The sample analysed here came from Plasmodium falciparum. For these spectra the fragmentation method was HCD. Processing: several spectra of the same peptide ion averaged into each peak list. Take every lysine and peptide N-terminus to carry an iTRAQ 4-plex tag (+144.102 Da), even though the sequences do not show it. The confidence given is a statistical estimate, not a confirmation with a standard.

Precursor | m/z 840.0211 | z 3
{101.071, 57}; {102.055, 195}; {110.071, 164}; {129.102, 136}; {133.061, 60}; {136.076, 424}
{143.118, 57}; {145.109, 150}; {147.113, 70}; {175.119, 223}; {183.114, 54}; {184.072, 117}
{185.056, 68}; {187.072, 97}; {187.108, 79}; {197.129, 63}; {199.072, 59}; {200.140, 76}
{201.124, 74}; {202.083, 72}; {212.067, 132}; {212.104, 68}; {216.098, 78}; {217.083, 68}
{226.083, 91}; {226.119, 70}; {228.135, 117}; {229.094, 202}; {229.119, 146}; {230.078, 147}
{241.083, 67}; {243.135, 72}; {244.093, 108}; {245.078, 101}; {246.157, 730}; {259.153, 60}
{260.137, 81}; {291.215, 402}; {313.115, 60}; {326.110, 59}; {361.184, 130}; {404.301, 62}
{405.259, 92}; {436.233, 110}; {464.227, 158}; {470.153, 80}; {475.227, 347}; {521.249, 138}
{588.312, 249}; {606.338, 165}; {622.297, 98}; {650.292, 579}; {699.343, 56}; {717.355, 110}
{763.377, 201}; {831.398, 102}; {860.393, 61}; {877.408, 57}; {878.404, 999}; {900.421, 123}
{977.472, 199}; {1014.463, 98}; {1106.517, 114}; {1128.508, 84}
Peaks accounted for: y1 at 175.119 | y2 at 246.157 | y3 at 361.184 | y4 at 475.227 | y5 at 588.312 | y6 at 717.355 | y7 at 831.398 | b1 at 260.137 | b3 at 464.227 | b4 at 521.249 | b5 at 650.292 | b6 at 763.377 | b7 at 878.404 | b8 at 977.472 | b9 at 1106.517 | y6-H2O at 699.343 | y8-H3PO4 at 900.421 | y9-H3PO4 at 1014.463 | y10-H3PO4 at 1128.508 | b7-H2O at 860.393 | a3 at 436.233 | a5 at 622.297 | int. GE at 187.072 | int. IN-CO at 200.140 | int. LD-CO at 201.124 | int. ND-CO at 202.083 | int. EN-CO at 216.098 | int. EN-H2O at 226.083 | int. IN at 228.135 | int. NN at 229.094 | int. LD at 229.119 | int. ND at 230.078 | int. EL at 243.135 | int. EN at 244.093 | immonium E at 102.055 | intact tag at 145.109
Rank 1: DGFGELDVEGENNS[Phospho]NEINDAR (confident)
Mods: phosphorylation on S14; Formula: C96[13C]3H153N29[15N]O45P; Theoretical neutral mass: 2517.0415 Da; Intensity explained: 69%; Residues whose order the peaks leave open: G2-F3, G10-S14